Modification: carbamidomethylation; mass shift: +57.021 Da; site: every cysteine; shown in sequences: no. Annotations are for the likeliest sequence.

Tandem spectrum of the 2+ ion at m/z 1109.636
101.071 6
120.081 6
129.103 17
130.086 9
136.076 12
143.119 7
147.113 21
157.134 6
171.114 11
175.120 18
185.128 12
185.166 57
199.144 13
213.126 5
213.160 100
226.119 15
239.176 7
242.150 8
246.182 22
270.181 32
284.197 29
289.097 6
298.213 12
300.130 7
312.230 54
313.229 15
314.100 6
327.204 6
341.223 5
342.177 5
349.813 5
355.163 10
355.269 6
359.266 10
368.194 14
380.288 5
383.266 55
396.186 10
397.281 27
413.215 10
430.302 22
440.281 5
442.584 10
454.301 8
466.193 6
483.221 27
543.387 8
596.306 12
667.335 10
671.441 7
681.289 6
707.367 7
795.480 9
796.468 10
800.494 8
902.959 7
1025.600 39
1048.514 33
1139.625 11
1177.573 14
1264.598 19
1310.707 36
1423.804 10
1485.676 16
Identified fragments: {"147.11": "y1+ +K", "246.18": "y2+ +V", "359.27": "y3+ +L", "430.30": "y4+ +A", "543.39": "y5+ +L", "671.44": "y6+ +Q", "800.49": "y7+ +E", "1025.60": "y9+ +PQ", "1310.71": "y12+ +GNN", "1423.80": "y13+ +L", "213.16": "b2+ +IV", "312.23": "b3+ +V", "383.27": "b4+ +A", "795.48": "b9+", "129.10": "y1-H2O+", "130.09": "y1-NH3+", "185.17": "a2+", "355.27": "a4+", "143.12": "internal-VA-CO", "157.13": "internal-AL-CO", "171.11": "internal-VA", "185.13": "internal-AL", "199.14": "internal-VV", "226.12": "internal-PQ", "242.15": "internal-QL", "270.18": "internal-VVA", "284.20": "internal-VAL", "298.21": "internal-LAL", "300.13": "internal-GGNA", "342.18": "internal-LGGN", "355.16": "internal-PQE", "397.28": "internal-LALV", "483.22": "internal-PQEQ", "596.31": "internal-PQEQL", "101.07": "immonium Q"}
Proposed sequence: IVVALGGNALGNNPQEQLALVK, 99%
PTMs: none
Elemental formula: C98H168N28O30
Theoretical neutral mass: 2217.2481 Da
Share of listed intensity explained: 71%

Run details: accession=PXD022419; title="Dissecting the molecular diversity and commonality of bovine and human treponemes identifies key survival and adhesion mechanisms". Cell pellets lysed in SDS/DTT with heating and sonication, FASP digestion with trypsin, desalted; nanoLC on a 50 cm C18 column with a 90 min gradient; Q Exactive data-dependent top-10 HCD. Sample details: organism: Treponema sp. T19; material: cell pellet. Proteolytic enzyme: trypsin. Spectra from Q Exactive.